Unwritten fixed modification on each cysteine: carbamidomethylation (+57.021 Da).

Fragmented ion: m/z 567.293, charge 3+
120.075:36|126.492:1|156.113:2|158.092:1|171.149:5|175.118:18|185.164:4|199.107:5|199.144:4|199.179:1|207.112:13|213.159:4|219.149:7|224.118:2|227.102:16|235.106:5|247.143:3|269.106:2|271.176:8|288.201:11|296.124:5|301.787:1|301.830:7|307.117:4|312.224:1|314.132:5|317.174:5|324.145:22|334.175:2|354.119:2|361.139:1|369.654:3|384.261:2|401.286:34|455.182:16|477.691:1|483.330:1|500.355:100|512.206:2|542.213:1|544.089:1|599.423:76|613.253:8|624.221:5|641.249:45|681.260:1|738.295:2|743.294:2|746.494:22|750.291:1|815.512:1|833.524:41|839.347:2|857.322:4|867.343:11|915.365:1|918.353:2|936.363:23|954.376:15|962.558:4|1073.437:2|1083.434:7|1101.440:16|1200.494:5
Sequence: WHMGEPESFVVILR
Confidence: 0.98
Modifications: none | Elemental formula: C79H118N20O20S | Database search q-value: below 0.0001 | Protein: Uncharacterized protein (SMACR_07629, A0A8S8ZY39) | Protein positions: 407-420 | Neutral mass: 1698.857 Da | Order not fixed by the main ion series: W1-H2
Annotation: 500.355 [y4]; 599.423 [y5]; 641.249 [b5]; 833.524 [y7]; 401.286 [y3]; 936.363 [b8-H2O]; 746.494 [y6]; 324.145 [b2]; 175.118 [y1]; 1101.440 [b9]; 455.182 [b3]; 227.102 [EP internal]; 954.376 [b8]; 207.112 [SF-CO internal]; 288.201 [y2]; 867.343 [b7]; 271.176 [y2-NH3]; 613.253 [a5]; 1083.434 [b9-H2O]; 219.149 [FV-CO internal]; 296.124 [PES-H2O internal]; 235.106 [SF internal]; 314.132 [PES internal]; 171.149 [VV-CO internal]; 199.107 [EP-CO internal]; 199.144 [VV internal]; 213.159 [VI internal]; 962.558 [y8]; 185.164 [VI-CO internal]; 369.654 [b6^2+]; 247.143 [FV internal]; 512.206 [b4]; 334.175 [SFV internal]; 738.295 [b6]; 384.261 [y3-NH3]; 839.347 [a7]; 269.106 [HM internal]; 158.092 [y1-NH3]; 815.512 [y7-H2O]; 483.330 [y4-NH3]; 477.691 [b8^2+]

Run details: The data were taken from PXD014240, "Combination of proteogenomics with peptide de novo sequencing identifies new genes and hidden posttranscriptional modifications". The sample derives from Sordaria macrospora. The sample: strain: R19027 (wild type); genotype: wild type; genome: PRJNA391581; material: mycelium; time: 7 days; medium: BMM liquid medium; method: trypsin digestion, pH 8. The protease here was trypsin.